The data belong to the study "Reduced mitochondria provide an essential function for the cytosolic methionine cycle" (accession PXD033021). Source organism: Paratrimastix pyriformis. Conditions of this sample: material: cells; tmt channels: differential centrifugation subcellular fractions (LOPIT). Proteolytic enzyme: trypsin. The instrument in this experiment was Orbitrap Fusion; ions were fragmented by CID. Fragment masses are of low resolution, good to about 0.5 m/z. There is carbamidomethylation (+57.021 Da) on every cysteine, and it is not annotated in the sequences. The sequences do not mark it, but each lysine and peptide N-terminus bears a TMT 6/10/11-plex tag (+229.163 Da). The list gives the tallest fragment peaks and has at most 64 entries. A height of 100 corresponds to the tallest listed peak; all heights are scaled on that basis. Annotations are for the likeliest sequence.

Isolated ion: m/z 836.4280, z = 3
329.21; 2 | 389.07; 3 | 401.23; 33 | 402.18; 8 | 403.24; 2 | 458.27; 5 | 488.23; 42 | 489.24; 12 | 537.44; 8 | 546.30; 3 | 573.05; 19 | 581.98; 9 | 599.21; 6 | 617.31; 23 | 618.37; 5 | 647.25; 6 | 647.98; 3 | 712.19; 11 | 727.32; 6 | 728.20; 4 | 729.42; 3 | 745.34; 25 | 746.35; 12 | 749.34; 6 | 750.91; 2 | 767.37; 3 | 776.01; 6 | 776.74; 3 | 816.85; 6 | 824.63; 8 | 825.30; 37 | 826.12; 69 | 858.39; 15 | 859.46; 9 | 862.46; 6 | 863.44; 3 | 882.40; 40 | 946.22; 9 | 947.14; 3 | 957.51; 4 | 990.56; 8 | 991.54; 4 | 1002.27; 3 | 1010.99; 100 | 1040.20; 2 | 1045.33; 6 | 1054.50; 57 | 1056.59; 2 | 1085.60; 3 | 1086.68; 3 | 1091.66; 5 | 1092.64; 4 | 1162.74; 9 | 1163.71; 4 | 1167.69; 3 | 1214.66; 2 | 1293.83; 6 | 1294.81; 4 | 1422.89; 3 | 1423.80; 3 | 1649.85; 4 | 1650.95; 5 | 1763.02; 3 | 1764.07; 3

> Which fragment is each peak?
401.23 y(3) | 488.23 y(4) | 617.31 y(5) | 745.34 y(6) | 858.39 y(7) | 957.51 y(8) | 1085.60 y(9) | 1214.66 y(10) | 329.21 b(1) | 458.27 b(2) | 749.34 b(5) | 862.46 b(6) | 990.56 b(7) | 1091.66 b(8) | 1162.74 b(9) | 581.98 b(9)^2+ | 647.25 b(10)^2+ | 712.19 b(11)^2+ | 776.01 b(12)^2+ | 1649.85 b(13) | 825.30 b(13)^2+ | 1763.02 b(14) | 882.40 b(14)^2+ | 946.22 b(15)^2+ | 1010.99 b(16)^2+ | 1054.50 b(17)^2+ | 727.32 y(6)-H2O | 537.44 b(8)-H2O^2+ | 402.18 y(3) isotope | 489.24 y(4) isotope | 618.37 y(5) isotope | 746.35 y(6) isotope | 859.46 y(7) isotope | 863.44 b(6) isotope | 991.54 b(7) isotope | 1092.64 b(8) isotope | 1163.71 b(9) isotope | 1650.95 b(13) isotope | 1764.07 b(14) isotope

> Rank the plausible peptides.
VEYGALQTAMEQVLQESPER
Confidence: 0.99

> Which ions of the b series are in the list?
b1, b2, b5, b6, b7, b8, b9, b10, b11, b12, b13, b14, b15, b16 and b17.